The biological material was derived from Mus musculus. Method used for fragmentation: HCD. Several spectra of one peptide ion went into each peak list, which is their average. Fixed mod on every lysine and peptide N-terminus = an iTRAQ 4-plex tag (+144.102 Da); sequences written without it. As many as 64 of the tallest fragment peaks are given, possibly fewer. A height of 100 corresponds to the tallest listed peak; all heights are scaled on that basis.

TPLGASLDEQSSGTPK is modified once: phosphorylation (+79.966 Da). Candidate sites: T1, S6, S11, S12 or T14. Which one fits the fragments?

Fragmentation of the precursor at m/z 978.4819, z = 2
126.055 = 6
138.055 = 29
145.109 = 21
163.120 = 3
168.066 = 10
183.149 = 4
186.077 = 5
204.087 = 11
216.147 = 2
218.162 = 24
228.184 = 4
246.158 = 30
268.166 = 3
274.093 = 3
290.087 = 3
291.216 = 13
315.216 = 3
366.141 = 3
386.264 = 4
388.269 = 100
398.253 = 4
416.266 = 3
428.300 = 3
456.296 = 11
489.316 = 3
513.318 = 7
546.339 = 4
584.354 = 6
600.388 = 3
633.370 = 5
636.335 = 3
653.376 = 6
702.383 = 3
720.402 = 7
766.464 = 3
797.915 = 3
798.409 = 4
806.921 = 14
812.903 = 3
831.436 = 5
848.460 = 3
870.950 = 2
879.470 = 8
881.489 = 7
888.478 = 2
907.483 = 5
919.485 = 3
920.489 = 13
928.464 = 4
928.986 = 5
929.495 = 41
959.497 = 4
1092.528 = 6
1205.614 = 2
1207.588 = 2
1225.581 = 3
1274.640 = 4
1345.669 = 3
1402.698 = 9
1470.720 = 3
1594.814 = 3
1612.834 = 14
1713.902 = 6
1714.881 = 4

So it is S6: TPLGAS(+79.97)LDEQSSGTPK. The observation of b1 at 246.158, b3 at 456.296 and b4 at 513.318 is consistent with S6 and inconsistent with T1. It is S6, and not S11, that fits y6 at 720.402, y7 at 848.460 and y9 at 1092.528. Fits S6, not S12: y5 at 633.370, y6 at 720.402 and y9 at 1092.528.

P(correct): 99%
What each peak is:
- 291.216: y1
- 388.269: y2
- 489.316: y3
- 546.339: y4
- 633.370: y5
- 720.402: y6
- 848.460: y7
- 1092.528: y9
- 1205.614: y10
- 246.158: b1
- 456.296: b3
- 513.318: b4
- 584.354: b5
- 831.436: y7-NH3
- 959.497: y8-H2O
- 1274.640: y11-H3PO4
- 1345.669: y12-H3PO4
- 1402.698: y13-H3PO4
- 1612.834: y15-H3PO4
- 806.921: y15-H3PO4^2
- 653.376: b6-H3PO4
- 766.464: b7-H3PO4
- 881.489: b8-H3PO4
- 1470.720: b14-H3PO4
- 218.162: a1
- 315.216: a2
- 428.300: a3
- 929.495: prec-H3PO4^2
- 268.166: internal PLG
- 145.109: whole tag